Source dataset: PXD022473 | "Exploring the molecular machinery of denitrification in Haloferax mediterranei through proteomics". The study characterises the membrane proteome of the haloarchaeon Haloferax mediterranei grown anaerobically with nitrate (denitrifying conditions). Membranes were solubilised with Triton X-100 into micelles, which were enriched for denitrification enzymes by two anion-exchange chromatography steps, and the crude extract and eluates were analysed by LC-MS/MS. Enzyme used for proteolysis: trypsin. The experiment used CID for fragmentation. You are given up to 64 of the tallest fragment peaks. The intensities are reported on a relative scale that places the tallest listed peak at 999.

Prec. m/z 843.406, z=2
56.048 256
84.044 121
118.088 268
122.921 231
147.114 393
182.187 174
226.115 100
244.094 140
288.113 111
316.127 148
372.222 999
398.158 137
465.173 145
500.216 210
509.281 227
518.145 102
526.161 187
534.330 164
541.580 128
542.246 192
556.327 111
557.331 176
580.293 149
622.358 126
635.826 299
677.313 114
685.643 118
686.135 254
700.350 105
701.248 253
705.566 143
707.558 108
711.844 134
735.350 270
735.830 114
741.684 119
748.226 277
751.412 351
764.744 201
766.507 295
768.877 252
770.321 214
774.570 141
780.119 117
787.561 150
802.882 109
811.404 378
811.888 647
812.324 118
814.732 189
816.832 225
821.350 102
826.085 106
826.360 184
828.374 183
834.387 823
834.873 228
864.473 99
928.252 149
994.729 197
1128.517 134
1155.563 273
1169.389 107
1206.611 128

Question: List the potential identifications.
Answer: ESAQDGM[+15.9949]SIELHPGAK
Probability: 90%

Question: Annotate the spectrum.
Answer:
y1	147.114
y4	372.222
y5	509.281
y6	622.358
y7	751.412
y8	864.473
y11	1155.563
y14++	735.350
b3	288.113
b15++	770.321
b4-H2O	398.158
p-H2O++	834.387
p-NH3++	834.873
internal PGA	226.115
imm. E-H2O	84.044

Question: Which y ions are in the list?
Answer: y1, y4, y5, y6, y7, y8, y11 and y14.

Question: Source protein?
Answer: C4-dicarboxylate ABC transporter substrate-binding protein (imp, I3R8S8), residues 317 to 332.